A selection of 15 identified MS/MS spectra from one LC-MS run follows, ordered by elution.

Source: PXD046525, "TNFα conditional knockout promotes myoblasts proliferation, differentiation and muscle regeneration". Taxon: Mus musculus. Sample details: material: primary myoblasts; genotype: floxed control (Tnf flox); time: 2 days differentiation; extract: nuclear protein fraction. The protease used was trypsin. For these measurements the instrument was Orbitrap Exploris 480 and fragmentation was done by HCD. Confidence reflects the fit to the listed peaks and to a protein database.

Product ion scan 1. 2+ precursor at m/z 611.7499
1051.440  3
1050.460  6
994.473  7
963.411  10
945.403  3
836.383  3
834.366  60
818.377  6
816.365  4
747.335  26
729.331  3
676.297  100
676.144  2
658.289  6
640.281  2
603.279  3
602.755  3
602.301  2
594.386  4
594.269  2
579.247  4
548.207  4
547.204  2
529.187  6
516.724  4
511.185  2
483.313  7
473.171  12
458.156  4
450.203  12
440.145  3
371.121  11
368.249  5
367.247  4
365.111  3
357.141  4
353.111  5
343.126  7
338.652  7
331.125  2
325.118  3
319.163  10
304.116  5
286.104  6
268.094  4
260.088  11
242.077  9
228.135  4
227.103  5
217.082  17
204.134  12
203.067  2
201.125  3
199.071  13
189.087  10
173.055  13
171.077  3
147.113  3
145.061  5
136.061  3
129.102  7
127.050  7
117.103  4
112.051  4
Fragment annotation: 147.113 y1, 204.134 y2, 319.163 y3, 450.203 y4, 579.247 y5, 676.297 y6, 338.652 y6^2, 747.335 y7, 834.366 y8, 963.411 y9, 173.055 b2, 260.088 b3, 547.204 b6, 129.102 y1-H2O, 658.289 y6-H2O, 729.331 y7-H2O, 816.365 y8-H2O, 945.403 y9-H2O, 516.724 y10-H2O^2, 242.077 b3-H2O, 371.121 b4-H2O, 458.156 b5-H2O, 529.187 b6-H2O, 145.061 a2, 189.087 int. SE-CO, 199.071 int. SE-H2O, 203.067 int. DS, 217.082 int. SE, 227.103 int. PE, 286.104 int. SES-H2O, 304.116 int. SES, 473.171 int. PEMD
Interpretation: GDSESAPEMDGK
Est. probability: 0.99
Modifications: none
Calculated mass: 1221.4819 Da
Share of listed intensity explained: 77%
Cleavages seen: 10 of 11
Observed mass: 1221.485 Da

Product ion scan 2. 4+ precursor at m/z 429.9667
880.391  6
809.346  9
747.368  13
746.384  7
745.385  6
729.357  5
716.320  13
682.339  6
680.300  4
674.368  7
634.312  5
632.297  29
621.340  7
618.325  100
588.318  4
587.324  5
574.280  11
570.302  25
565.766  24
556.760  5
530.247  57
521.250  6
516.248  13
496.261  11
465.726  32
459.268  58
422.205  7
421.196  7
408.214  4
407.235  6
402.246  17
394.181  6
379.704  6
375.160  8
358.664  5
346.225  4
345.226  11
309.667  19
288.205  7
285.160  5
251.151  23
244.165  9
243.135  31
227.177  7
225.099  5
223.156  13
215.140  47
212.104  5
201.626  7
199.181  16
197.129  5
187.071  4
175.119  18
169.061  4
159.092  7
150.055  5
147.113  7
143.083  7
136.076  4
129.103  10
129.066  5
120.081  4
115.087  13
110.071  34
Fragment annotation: 175.119 y1, 288.205 y2, 345.226 y3, 402.246 y4, 201.626 y4^2, 459.268 y5, 587.324 y6, 251.151 b2, 621.340 b6, 379.704 b7^2, 408.214 b8^2, 465.726 b9^2, 530.247 b10^2, 565.766 b11^2, 570.302 y6-NH3, 346.225 b3-H2O, 521.250 b10-H2O^2, 556.760 b11-H2O^2, 223.156 a2, 129.066 int. GA, 199.181 int. LL-CO, 227.177 int. LL, 110.071 imm. H
Interpretation: HLLGAEHGDEAQGGGLR
Est. probability: 0.99
Modifications: none
Calculated mass: 1715.8339 Da
Share of listed intensity explained: 45%
Cleavages seen: 12 of 16
Protein match: WD repeat-containing protein 18 (Wdr18, Q4VBE8)
Location: 342-358
Observed mass: 1715.838 Da

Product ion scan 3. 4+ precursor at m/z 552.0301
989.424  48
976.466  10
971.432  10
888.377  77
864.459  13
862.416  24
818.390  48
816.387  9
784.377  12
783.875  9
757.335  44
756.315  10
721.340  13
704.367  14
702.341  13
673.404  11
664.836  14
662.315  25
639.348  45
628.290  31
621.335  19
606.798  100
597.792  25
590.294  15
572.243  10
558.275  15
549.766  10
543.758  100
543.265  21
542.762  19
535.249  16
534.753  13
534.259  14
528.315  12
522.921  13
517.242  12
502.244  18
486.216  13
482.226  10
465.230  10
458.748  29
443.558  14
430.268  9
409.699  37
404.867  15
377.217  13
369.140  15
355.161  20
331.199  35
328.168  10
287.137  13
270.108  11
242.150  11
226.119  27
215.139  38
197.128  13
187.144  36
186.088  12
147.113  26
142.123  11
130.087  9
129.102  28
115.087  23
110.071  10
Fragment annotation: 147.113 y1, 702.341 y6, 816.387 y7, 558.275 y10^2, 606.798 y11^2, 404.867 y11^3, 783.875 y14^2, 522.921 y14^3, 639.348 b7, 864.459 b9, 129.102 y1-H2O, 130.087 y1-NH3, 597.792 y11-H2O^2, 662.315 y12-H2O^2, 621.335 b7-H2O, 976.466 b10-NH3, 355.161 int. PQE, 110.071 imm. H, 784.377 y14^2 M+1
Interpretation: LPGVGSQPQEPGLENSHHGHK
Est. probability: 0.90
Modifications: none
Calculated mass: 2204.0723 Da
Share of listed intensity explained: 30%
Cleavages seen: 7 of 20
Protein match: RAB6-interacting golgin (Gorab, Q8BRM2)
Location: 100-120
Observed mass: 2204.091 Da
Another precursor seems to contribute: QGTPMC[Carbamidomethyl]VPSK/2 at m/z 552.76, with 186.088 b2, 287.137 b3, 331.199 y3, 430.268 y4, 590.294 y5, 721.340 y6, 818.390 y7

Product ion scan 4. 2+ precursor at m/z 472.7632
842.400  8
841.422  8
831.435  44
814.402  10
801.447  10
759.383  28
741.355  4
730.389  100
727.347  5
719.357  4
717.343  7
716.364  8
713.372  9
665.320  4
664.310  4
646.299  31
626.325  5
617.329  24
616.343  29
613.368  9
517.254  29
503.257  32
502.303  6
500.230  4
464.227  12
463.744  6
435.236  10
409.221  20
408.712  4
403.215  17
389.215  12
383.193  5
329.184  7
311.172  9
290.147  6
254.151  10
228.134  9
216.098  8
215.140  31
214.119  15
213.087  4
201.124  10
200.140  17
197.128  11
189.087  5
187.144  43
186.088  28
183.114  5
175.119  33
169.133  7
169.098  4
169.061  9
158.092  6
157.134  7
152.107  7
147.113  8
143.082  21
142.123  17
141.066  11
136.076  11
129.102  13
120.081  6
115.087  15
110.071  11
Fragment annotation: 175.119 y1, 290.147 y2, 389.215 y3, 503.257 y4, 616.343 y5, 730.389 y6, 831.435 y7, 215.140 b2, 329.184 b3, 158.092 y1-NH3, 814.402 y7-NH3, 197.128 b2-H2O, 311.172 b3-H2O, 187.144 a2, 200.140 int. NL-CO, 214.119 int. NV, 216.098 int. TN, 228.134 int. NL
Interpretation: LTNLNVDR
Est. probability: 0.99
Modifications: none
Calculated mass: 943.5087 Da
Share of listed intensity explained: 46%
Cleavages seen: 7 of 7
Protein match: Protein scribble homolog (Scrib, Q80U72)
Location: 314-321
Observed mass: 943.512 Da

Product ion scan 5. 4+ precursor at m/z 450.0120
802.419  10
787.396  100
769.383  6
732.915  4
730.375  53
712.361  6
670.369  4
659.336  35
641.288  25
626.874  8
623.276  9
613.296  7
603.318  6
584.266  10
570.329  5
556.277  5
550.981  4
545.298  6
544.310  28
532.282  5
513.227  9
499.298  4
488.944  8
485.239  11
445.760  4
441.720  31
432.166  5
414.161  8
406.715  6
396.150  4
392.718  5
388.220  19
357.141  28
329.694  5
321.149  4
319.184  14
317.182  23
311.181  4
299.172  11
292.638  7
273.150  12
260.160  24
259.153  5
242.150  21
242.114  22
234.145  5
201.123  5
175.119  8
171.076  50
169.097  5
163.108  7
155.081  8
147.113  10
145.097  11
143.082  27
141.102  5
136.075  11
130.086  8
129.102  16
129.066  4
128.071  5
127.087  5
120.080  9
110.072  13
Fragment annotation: 147.113 y1, 234.145 y2, 570.329 y10^2, 626.874 y11^2, 311.181 b3, 545.298 b5, 273.150 b5^2, 329.694 b6^2, 732.915 b13^2, 488.944 b13^3, 550.981 b15^3, 129.102 y1-H2O, 130.086 y1-NH3, 445.760 p-NH3^4, 110.072 imm. H
Interpretation: RGPPHLQIRPPNTVSK
Est. probability: 0.90
Modifications: none
Calculated mass: 1796.0169 Da
Share of listed intensity explained: 13%
Cleavages seen: 6 of 15
Protein match: Endoplasmic reticulum mannosyl-oligosaccharide 1,2-alpha-mannosidase (Man1b1, A2AJ15)
Location: 122-137
Observed mass: 1796.019 Da

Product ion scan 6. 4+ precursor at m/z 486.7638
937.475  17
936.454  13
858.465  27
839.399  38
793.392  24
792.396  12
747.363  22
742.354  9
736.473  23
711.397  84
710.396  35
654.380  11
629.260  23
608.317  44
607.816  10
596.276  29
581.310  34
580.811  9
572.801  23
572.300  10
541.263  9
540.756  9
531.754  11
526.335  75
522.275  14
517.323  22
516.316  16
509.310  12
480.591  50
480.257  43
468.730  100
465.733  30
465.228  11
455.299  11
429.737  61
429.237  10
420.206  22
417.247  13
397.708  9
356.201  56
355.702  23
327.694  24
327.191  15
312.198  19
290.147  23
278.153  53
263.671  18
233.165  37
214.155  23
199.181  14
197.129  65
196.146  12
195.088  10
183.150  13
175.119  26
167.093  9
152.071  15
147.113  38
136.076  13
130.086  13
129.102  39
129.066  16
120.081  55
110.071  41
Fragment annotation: 175.119 y1, 290.147 y2, 629.260 y5, 742.354 y6, 839.399 y7, 420.206 y7^2, 936.454 y8, 468.730 y8^2, 540.756 y10^2, 455.299 b4, 526.335 b5, 263.671 b5^2, 312.198 b6^2, 736.473 b7, 531.754 y10-H2O^2, 596.276 y11-NH3^2, 509.310 b5-NH3, 110.071 imm. H, 541.263 y10^2 M+1
Interpretation: KVQVAPLQGSPPLSHDDR
Est. probability: 0.99
Modifications: none
Calculated mass: 1943.0225 Da
Share of listed intensity explained: 30%
Cleavages seen: 11 of 17
Protein match: Tight junction protein 2 (Tjp2, Q9Z0U1)
Location: 98-115
Observed mass: 1943.026 Da

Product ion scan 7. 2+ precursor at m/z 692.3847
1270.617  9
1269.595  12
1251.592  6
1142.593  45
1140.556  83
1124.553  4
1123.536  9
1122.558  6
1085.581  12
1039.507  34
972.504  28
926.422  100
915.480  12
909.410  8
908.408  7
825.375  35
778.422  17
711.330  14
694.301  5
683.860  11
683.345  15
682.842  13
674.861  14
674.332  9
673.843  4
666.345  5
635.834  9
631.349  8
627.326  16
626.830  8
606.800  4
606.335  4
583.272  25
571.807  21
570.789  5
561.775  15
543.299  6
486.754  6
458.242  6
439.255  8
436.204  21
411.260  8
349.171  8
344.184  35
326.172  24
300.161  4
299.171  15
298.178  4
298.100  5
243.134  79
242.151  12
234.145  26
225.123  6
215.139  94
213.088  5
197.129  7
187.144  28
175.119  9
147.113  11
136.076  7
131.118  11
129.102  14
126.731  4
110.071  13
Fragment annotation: 175.119 y1, 631.349 y5, 778.422 y6, 915.480 y7, 458.242 y7^2, 972.504 y8, 486.754 y8^2, 1085.581 y9, 543.299 y9^2, 1142.593 y10, 571.807 y10^2, 635.834 y11^2, 242.151 b2, 299.171 b3, 606.335 b6, 626.830 y11-H2O^2, 627.326 y11-NH3^2, 225.123 b2-NH3, 683.860 p-NH3^2, 110.071 imm. H
Interpretation: LQGLGHFQNTIR
Est. probability: 0.90
Modifications: none
Calculated mass: 1382.7419 Da
Share of listed intensity explained: 24%
Cleavages seen: 8 of 11
Protein match: Dystonin (Dst, Q91ZU6)
Location: 5101-5112
Observed mass: 1382.755 Da
Another precursor seems to contribute: LETLTNQFSDSK/2 at m/z 691.84, with 147.113 y1, 234.145 y2, 243.134 b2, 344.184 b3, 349.171 y3, 436.204 y4, 583.272 y5, 711.330 y6, 825.375 y7, 926.422 y8, 1039.507 y9, 1140.556 y10, 1269.595 y11

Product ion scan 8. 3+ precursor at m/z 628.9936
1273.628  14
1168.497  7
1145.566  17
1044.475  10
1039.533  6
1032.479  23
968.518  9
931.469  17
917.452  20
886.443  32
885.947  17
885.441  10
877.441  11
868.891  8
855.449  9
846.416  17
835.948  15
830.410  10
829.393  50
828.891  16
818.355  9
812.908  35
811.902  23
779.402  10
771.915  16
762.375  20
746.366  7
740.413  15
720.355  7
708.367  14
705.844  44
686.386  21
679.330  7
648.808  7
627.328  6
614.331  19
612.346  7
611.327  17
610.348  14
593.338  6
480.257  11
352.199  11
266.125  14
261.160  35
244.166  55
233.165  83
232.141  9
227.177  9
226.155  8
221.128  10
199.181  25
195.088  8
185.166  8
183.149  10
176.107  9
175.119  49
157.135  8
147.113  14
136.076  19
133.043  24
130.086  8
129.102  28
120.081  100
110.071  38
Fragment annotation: 147.113 y1, 244.166 y2, 686.386 y6, 846.416 y7, 917.452 y8, 1032.479 y9, 1145.566 y10, 1273.628 y11, 705.844 y12^2, 812.908 y14^2, 886.443 y15^2, 261.160 b2, 612.346 b5, 740.413 b6, 968.518 b8, 129.102 y1-H2O, 130.086 y1-NH3, 226.155 y2-H2O, 829.393 y7-NH3, 877.441 y15-H2O^2, 233.165 a2, 266.125 int. HQ, 352.199 int. TIH, 480.257 int. TIHQ, 110.071 imm. H, 120.081 imm. F, 133.043 imm. C(cam)
Interpretation: LFTIHQIDAC[Carbamidomethyl]TNNLPK
Est. probability: 0.99
Modifications: carbamidomethylation on C10
Calculated mass: 1883.9564 Da
Share of listed intensity explained: 61%
Cleavages seen: 11 of 15
Protein match: E3 ubiquitin-protein ligase SMURF2 (Smurf2, A2A5Z6)
Location: 697-712
Observed mass: 1883.959 Da

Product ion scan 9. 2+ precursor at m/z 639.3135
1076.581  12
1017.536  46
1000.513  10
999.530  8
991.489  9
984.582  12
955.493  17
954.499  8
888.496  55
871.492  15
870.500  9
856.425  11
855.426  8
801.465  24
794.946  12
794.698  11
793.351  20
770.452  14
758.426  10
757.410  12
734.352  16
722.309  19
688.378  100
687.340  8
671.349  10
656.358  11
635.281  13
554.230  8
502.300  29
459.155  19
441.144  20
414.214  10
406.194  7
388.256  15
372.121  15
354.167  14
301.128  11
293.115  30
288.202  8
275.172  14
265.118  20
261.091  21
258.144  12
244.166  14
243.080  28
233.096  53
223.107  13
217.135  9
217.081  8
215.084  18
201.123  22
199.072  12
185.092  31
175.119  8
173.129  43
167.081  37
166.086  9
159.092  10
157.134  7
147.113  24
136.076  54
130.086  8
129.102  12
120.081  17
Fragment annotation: 147.113 y1, 275.172 y2, 388.256 y3, 502.300 y4, 688.378 y5, 801.465 y6, 888.496 y7, 1017.536 y8, 261.091 b2, 129.102 y1-H2O, 130.086 y1-NH3, 258.144 y2-NH3, 671.349 y5-NH3, 999.530 y8-H2O, 1000.513 y8-NH3, 243.080 b2-H2O, 372.121 b3-H2O, 459.155 b4-H2O, 233.096 a2, 173.129 int. SI-CO, 199.072 int. ES-H2O, 201.123 int. SI, 217.081 int. ES, 301.128 int. WN, 414.214 int. IWN, 159.092 imm. W
Interpretation: EMESIWNLQK
Est. probability: 0.99
Modifications: none
Calculated mass: 1276.6122 Da
Share of listed intensity explained: 52%
Cleavages seen: 8 of 9
Protein match: FMR1-interacting protein NUFIP2 (Nufip2, Q5F2E7)
Location: 665-674
Observed mass: 1276.612 Da

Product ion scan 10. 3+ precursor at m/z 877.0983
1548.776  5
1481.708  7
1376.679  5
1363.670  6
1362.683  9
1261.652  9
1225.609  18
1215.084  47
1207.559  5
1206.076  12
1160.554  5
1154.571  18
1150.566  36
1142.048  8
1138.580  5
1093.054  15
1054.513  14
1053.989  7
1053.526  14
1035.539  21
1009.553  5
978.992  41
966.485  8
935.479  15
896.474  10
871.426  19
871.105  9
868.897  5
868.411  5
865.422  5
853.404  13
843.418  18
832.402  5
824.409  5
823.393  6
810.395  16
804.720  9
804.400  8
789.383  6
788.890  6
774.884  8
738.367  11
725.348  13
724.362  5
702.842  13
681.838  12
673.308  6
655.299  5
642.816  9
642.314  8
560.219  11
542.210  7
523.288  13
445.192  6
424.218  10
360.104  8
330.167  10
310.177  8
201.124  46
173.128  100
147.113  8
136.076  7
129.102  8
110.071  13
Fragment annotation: 147.113 y1, 310.177 y2, 424.218 y3, 523.288 y4, 725.348 y6, 853.404 y7, 966.485 y8, 1053.526 y9, 1154.571 y10, 1225.609 y11, 1362.683 y12, 681.838 y12^2, 1548.776 y14, 774.884 y14^2, 843.418 y15^2, 935.479 y17^2, 978.992 y18^2, 1035.539 y19^2, 1093.054 y20^2, 1150.566 y21^2, 1215.084 y22^2, 810.395 y22^3, 201.124 b2, 330.167 b3, 445.192 b4, 560.219 b5, 673.308 b6, 702.842 b13^2, 738.367 b14^2, 788.890 b15^2, 832.402 b16^2, 1160.554 b22^2, 129.102 y1-H2O, 1142.048 y21-NH3^2, 1206.076 y22-H2O^2, 542.210 b5-H2O, 655.299 b6-H2O, 823.393 b16-H2O^2, 173.128 a2, 871.105 p-H2O^3, 871.426 p-NH3^3, 360.104 int. EDD, 110.071 imm. H, 136.076 imm. Y
Interpretation: SLEDDLSLAHSVHATSLQSDVNYK
Est. probability: 0.99
Modifications: none
Calculated mass: 2628.2667 Da
Share of listed intensity explained: 83%
Cleavages seen: 19 of 23
Protein match: Nebulin-related-anchoring protein (Nrap, Q80XB4)
Location: 1078-1101
Observed mass: 2628.273 Da

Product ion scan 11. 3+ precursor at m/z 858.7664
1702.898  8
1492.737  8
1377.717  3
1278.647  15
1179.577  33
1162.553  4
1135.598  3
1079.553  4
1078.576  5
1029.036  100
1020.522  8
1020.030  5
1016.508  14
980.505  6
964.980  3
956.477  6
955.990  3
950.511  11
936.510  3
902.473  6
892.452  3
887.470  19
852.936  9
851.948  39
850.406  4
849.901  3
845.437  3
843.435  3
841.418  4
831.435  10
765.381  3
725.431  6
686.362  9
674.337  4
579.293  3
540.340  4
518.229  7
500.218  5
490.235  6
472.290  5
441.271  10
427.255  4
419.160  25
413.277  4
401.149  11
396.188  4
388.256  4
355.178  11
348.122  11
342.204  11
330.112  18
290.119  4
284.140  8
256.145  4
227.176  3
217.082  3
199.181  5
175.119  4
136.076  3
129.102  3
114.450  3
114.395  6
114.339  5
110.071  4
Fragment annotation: 388.256 y3, 1702.898 y15, 851.948 y15^2, 887.470 y16^2, 980.505 y17^2, 1029.036 y18^2, 1078.576 y19^2, 217.082 b2, 348.122 b3, 419.160 b4, 518.229 b5, 129.102 y1-H2O, 843.435 y15-NH3^2, 1020.030 y18-H2O^2, 1020.522 y18-NH3^2, 330.112 b3-H2O, 401.149 b4-H2O, 500.218 b5-H2O, 490.235 a5, 256.145 int. PW-CO, 284.140 int. PW, 290.119 int. SMA, 355.178 int. PWA, 110.071 imm. H
Interpretation: ESMAVPWAPGENAVLRPEHDIQK
Est. probability: 0.90
Modifications: none
Calculated mass: 2573.2697 Da
Share of listed intensity explained: 56%
Cleavages seen: 8 of 22
Protein match: Death-inducer obliterator 1 (Dido1, Q8C9B9)
Location: 1609-1631
Observed mass: 2573.277 Da

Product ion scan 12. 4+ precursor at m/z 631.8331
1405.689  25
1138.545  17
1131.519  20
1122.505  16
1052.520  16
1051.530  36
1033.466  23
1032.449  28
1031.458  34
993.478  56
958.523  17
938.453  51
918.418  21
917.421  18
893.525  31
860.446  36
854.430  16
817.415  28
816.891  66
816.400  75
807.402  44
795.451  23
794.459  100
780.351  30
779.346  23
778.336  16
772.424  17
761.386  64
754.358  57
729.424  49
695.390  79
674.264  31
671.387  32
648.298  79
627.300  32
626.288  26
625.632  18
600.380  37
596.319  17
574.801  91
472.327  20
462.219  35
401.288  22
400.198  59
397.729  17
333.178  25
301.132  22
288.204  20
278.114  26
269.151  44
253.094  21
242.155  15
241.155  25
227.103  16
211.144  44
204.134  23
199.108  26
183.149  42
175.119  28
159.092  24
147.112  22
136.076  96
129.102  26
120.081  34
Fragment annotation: 175.119 y1, 288.204 y2, 401.288 y3, 472.327 y4, 600.380 y5, 729.424 y6, 958.523 y8, 1405.689 y13, 816.400 y15^2, 301.132 b2, 400.198 b3, 596.319 b5, 695.390 b6, 794.459 b7, 397.729 b7^2, 893.525 b8, 807.402 y15-H2O^2, 136.076 imm. Y
Interpretation: YHVPVVVVPEGSTSDTQEQAILR
Est. probability: 0.99
Modifications: none
Calculated mass: 2523.2969 Da
Share of listed intensity explained: 34%
Cleavages seen: 14 of 22
Protein match: Dolichyl-diphosphooligosaccharide--protein glycosyltransferase subunit 2 (Rpn2, Q9DBG6)
Location: 267-289
Observed mass: 2523.303 Da
Another precursor seems to contribute: DHPYIQYNVLWEEGK/3 at m/z 630.97, with 147.112 y1, 204.134 y2, 253.094 b2, 333.178 y3, 462.219 y4, 648.298 y5, 761.386 y6, 860.446 y7, 917.421 b7, 1031.458 b8

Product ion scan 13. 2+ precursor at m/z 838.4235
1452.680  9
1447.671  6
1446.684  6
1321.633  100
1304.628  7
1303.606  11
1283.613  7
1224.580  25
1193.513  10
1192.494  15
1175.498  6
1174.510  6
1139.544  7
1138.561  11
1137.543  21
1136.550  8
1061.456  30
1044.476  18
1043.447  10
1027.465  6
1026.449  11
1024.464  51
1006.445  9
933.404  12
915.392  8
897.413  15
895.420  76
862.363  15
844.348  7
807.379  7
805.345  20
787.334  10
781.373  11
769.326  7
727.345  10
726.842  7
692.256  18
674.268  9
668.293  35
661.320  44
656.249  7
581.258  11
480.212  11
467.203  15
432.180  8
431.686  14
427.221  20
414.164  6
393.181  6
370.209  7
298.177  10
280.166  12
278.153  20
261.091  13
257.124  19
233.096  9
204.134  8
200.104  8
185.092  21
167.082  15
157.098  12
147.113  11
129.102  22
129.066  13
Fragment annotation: 147.113 y1, 204.134 y2, 1136.550 y10, 1283.613 y11, 1446.684 y12, 129.102 y1-H2O
Interpretation: KTYFSELTMELEGK
Est. probability: 0.90
Modifications: none
Calculated mass: 1674.8175 Da
Share of listed intensity explained: 6%
Cleavages seen: 5 of 13
Protein match: Microtubule-actin cross-linking factor 1, isoforms 1/2/3/4 (Macf1, Q9QXZ0)
Location: 719-732
Observed mass: 1674.832 Da
Another precursor seems to contribute: MEGGSTEIGAQMPSLEGGLSTSDMK/3 at m/z 838.38, with 261.091 b2, 278.153 y2, 393.181 y3, 480.212 y4, 581.258 y5, 668.293 y6, 692.256 b7, 781.373 y7, 862.363 b9, 895.420 y9, 1024.464 y10, 1061.456 b11, 1137.543 y11, 1192.494 b12, 1224.580 y12, 1321.633 y13

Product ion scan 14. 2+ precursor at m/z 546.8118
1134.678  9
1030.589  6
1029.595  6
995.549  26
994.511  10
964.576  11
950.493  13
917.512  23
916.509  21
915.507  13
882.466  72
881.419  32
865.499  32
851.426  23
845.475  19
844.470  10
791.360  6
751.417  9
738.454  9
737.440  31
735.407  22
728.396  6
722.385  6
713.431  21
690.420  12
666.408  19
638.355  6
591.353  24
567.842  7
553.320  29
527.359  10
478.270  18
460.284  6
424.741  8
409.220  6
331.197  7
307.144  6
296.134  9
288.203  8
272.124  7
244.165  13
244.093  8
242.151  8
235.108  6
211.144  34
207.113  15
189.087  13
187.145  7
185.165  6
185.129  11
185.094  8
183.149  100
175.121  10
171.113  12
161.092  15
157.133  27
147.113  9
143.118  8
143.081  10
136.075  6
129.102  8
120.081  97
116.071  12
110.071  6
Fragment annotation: 147.113 y1, 244.165 y2, 331.197 y3, 478.270 y4, 591.353 y5, 735.407 y7, 882.466 y8, 995.549 y9, 211.144 b2, 129.102 y1-H2O, 183.149 a2, 120.081 imm. F
Interpretation: PLFGSIFSPK
Est. probability: 0.99
Modifications: none
Calculated mass: 1091.6015 Da
Share of listed intensity explained: 40%
Cleavages seen: 8 of 9
Protein match: Protein chibby homolog 1 (Cby1, Q9D1C2)
Location: 2-11
Observed mass: 1091.609 Da
Another precursor seems to contribute: STTTIGLVQALGAHLR/3 at m/z 546.65, with 175.121 y1, 189.087 b2, 288.203 y2, 553.320 y5, 666.408 y6, 737.440 y7, 865.499 y8, 1134.678 y11

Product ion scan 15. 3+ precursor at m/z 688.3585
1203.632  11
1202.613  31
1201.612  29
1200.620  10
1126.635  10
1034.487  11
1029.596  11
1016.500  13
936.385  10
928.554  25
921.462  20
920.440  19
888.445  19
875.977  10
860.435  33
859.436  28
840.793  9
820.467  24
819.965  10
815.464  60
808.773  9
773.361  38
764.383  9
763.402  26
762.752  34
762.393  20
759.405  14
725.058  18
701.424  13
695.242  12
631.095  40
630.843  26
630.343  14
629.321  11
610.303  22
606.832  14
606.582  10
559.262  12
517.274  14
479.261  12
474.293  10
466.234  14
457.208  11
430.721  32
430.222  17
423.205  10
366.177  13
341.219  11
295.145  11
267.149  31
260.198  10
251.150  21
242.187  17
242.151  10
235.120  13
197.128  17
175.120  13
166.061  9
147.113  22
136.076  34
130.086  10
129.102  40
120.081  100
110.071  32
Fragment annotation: 147.113 y1, 260.198 y2, 474.293 y4, 701.424 y6, 815.464 y7, 928.554 y8, 1029.596 y9, 251.150 b2, 366.177 b3, 479.261 b4, 610.303 b5, 773.361 b6, 920.440 b7, 1034.487 b8, 129.102 y1-H2O, 130.086 y1-NH3, 242.187 y2-H2O, 559.262 b9-H2O^2, 457.208 int. NNID, 110.071 imm. H, 120.081 imm. F, 136.076 imm. Y
Interpretation: LHDLMYFNTLNNIDVIK
Est. probability: 0.99
Modifications: none
Calculated mass: 2062.0557 Da
Share of listed intensity explained: 43%
Cleavages seen: 13 of 16
Protein match: Cytosolic phospholipase A2 (Pla2g4a, P47713)
Location: 692-708
Observed mass: 2062.054 Da